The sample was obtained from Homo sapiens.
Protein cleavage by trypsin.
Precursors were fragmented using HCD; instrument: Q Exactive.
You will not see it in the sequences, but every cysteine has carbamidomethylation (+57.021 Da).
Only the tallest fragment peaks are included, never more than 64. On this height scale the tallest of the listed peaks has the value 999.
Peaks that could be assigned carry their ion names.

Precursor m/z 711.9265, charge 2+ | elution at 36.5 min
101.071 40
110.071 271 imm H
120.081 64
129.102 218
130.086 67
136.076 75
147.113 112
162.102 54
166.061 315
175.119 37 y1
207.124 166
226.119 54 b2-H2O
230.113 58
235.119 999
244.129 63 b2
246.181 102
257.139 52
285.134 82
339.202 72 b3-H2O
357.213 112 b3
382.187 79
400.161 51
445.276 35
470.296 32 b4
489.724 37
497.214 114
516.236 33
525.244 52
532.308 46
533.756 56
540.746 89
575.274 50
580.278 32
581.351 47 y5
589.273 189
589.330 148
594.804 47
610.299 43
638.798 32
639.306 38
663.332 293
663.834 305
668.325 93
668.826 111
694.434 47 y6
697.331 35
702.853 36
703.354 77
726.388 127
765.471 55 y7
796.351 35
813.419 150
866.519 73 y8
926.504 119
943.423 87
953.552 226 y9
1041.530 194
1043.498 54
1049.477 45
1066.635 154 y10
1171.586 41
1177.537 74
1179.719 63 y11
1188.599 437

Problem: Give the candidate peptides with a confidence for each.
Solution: DKLLSTALHVAVR - almost certain, 99%